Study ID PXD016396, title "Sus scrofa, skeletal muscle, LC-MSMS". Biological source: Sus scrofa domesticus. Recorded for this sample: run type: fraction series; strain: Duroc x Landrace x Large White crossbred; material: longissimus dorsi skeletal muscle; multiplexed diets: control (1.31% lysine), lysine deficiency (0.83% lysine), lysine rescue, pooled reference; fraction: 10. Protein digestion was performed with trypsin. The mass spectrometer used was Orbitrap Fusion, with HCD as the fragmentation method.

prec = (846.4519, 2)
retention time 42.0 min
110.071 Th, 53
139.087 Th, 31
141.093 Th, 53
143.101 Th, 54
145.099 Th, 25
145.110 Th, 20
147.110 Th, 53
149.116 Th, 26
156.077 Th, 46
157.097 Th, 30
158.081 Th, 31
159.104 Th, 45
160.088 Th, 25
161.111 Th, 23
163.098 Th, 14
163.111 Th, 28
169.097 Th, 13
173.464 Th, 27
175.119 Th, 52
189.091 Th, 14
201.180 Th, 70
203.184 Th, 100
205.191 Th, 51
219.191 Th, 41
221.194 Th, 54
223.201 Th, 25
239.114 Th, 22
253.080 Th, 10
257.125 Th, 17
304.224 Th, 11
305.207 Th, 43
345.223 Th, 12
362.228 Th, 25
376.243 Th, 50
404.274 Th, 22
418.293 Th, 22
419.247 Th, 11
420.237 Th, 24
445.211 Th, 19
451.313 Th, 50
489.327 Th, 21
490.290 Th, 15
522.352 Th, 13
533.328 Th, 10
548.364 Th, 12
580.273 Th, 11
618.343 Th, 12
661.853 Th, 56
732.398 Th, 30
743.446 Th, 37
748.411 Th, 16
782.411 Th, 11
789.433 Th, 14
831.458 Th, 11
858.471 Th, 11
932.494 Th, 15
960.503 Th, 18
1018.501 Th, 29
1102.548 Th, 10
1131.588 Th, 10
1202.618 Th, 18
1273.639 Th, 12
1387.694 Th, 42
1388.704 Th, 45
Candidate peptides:
1. [iTRAQ8plex]-GQAGAAAEPAEFIR	0.90
PTMs: an iTRAQ 8-plex tag on the N-terminus; Formula: C67[13C]7H118N21[15N]O23; Calculated monoisotopic mass: 1690.8945 Da; Precursor mass error: -3.1 ppm; Share of listed intensity explained: 17%; Bond coverage: 8 of 13; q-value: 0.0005; Observed mass: 1690.889 Da
Fragment ions: 175.119 [y1] | 1388.704 [b12-NH3 isotope] | 1387.694 [b12-NH3] | 732.398 [y6] | 362.228 [b1] | 960.503 [b8] | 1202.618 [y12] | 932.494 [y8] | 490.290 [b2] | 618.343 [b4] | 831.458 [b7] | 533.328 [a3] | 1131.588 [y11]